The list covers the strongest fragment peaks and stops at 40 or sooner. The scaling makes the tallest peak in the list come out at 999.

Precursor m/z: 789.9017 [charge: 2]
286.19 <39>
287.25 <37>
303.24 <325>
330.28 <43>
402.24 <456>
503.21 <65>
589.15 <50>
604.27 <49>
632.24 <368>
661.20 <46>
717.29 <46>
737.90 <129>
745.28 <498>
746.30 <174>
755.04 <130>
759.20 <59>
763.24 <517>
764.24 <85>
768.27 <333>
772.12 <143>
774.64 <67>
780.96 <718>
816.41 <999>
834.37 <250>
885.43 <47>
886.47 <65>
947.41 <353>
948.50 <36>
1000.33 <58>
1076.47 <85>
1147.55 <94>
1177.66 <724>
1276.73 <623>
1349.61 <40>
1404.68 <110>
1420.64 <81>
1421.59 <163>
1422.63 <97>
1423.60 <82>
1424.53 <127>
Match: [TMT6plex]-GDTELAPSFEQR - confident
Modified residues: a TMT 6/10/11-plex tag on the N-terminus; Elemental formula: C65[13C]4H108N17[15N]O24; Precursor error: +0.0 ppm; Intensity explained: 78%; Bonds covered: 8 of 11; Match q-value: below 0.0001; Order not fixed by the main ion series: G1-D2, P7-F9
Fragment assignments:
286.19  y_2-NH3
303.24  y_2
402.24  b_2
503.21  b_3
589.15  y_10²⁺
604.27  a_4
632.24  b_4
717.29  a_5
745.28  b_5
763.24  y_6
764.24  y_6 13C
780.96  prec-H2O²⁺
816.41  b_6
834.37  y_7
885.43  a_7
947.41  y_8
948.50  y_8 13C
1076.47  y_9
1147.55  b_9
1177.66  y_10
1276.73  b_10
1404.68  b_11

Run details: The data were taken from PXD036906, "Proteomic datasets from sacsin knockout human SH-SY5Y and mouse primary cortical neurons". Biological source: Mus musculus. The study asks how loss of sacsin, the protein mutated in the inherited cerebellar ataxia ARSACS, causes cellular deficits. Sacsin knockout and wild type human SH-SY5Y cells and mouse primary cortical neurons were profiled by proteome, phosphoproteome, kinome and surfaceome analyses. The single run here is a TMT-multiplexed primary neuron proteome search result that combines both genotypes. The protein sample was treated with trypsin for digestion. Ion dissociation was performed by CID. MS2 resolution: low (0.5 m/z tolerance).